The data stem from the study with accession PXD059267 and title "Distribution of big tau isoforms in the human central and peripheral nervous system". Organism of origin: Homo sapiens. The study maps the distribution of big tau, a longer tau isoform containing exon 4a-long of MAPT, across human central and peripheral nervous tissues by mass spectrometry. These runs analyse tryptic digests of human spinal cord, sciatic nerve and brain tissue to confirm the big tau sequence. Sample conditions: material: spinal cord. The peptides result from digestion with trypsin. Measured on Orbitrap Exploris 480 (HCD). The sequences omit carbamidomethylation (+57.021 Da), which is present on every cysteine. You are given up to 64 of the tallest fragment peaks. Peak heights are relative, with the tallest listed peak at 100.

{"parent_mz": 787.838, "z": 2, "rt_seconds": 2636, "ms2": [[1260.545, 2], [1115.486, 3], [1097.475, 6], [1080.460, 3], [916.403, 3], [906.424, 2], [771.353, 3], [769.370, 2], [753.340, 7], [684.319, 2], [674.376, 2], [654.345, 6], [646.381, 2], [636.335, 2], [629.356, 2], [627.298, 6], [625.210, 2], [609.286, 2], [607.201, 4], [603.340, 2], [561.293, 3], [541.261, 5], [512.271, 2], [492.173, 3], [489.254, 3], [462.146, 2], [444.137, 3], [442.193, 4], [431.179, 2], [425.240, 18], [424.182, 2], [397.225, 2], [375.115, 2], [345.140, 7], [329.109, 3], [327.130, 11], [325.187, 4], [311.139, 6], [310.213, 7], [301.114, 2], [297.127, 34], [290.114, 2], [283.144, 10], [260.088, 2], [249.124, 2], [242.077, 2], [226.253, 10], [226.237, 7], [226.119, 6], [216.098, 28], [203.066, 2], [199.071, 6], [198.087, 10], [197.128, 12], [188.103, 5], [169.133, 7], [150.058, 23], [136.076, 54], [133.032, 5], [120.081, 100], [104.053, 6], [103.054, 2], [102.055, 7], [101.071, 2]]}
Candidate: NTEPVLDSDGSYFM 0.99
Theoretical neutral mass: 1573.6606 Da
Explained intensity: 80%
What each peak is:
m/z 102.06: Imm-E
m/z 104.05: Imm-M
m/z 120.08: Imm-F
m/z 136.08: Imm-Y
m/z 150.06: y1
m/z 169.13: internal PV-CO
m/z 188.10: a2
m/z 197.13: internal PV
m/z 198.09: b2-H2O
m/z 199.07: b2-NH3
m/z 203.07: internal DS
m/z 216.10: b2
m/z 242.08: internal SDG-H2O
m/z 260.09: internal SDG
m/z 283.14: internal YF-CO
m/z 297.13: y2
m/z 310.21: internal PVL
m/z 311.14: internal YF
m/z 327.13: b3-H2O
m/z 345.14: b3
m/z 375.12: internal DSDG
m/z 424.18: b4-H2O
m/z 425.24: internal PVLD
m/z 431.18: internal LDSD
m/z 442.19: b4
m/z 512.27: internal PVLDS
m/z 541.26: b5
m/z 627.30: internal PVLDSD
m/z 636.34: b6-H2O
m/z 654.35: b6
m/z 769.37: b7
m/z 1097.48: b11-H2O
m/z 1115.49: b11
m/z 1260.55: b12-H2O